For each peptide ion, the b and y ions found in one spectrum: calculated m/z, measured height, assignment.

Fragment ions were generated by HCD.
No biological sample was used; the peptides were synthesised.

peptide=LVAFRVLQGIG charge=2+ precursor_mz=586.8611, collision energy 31
189.1234 / 150 (y2); 213.1598 / 679 (b2); 246.1448 / 80 (y3); 284.1969 / 120 (b3); 374.2034 / 80 (y4);
464.2924 / 40 (b8++); 492.8031 / 140 (b9++); 586.3559 / 60 (y6); 587.3664 / 150 (b5); 686.4348 / 90 (b6);
742.4570 / 70 (y7); 799.5189 / 250 (b7); 889.5254 / 150 (y8); 927.5775 / 360 (b8); 960.5625 / 999 (y9);
984.5989 / 949 (b9); 1059.6310 / 80 (y10)

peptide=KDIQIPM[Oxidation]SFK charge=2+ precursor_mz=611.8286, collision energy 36
147.1128 / 184 (y1); 244.1292 / 255 (b2); 294.1812 / 143 (y2); 348.2080 / 20 (b6++); 357.2133 / 153 (b3);
381.2133 / 224 (y3); 485.2718 / 82 (b4); 528.2487 / 41 (y4); 598.3559 / 235 (b5); 625.3014 / 999 (y5);
695.4086 / 10 (b6); 738.3855 / 184 (y6); 842.4440 / 20 (b7); 866.4440 / 92 (y7); 929.4761 / 20 (b8);
979.5281 / 92 (y8); 1076.5444 / 10 (b9); 1094.5551 / 102 (y9)

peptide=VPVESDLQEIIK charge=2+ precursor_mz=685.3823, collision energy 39
147.1128 / 290 (y1); 197.1284 / 999 (b2); 260.1969 / 270 (y2); 296.1969 / 70 (b3); 373.2809 / 170 (y3);
425.2395 / 90 (b4); 502.3235 / 220 (y4); 512.2715 / 30 (b5); 627.2985 / 110 (b6); 630.3821 / 140 (y5);
635.8481 / 80 (y11++); 740.3825 / 70 (b7); 743.4662 / 170 (y6); 858.4931 / 110 (y7); 868.4411 / 60 (b8);
945.5251 / 320 (y8); 997.4836 / 50 (b9); 1074.5677 / 569 (y9); 1173.6361 / 300 (y10); 1270.6890 / 40 (y11)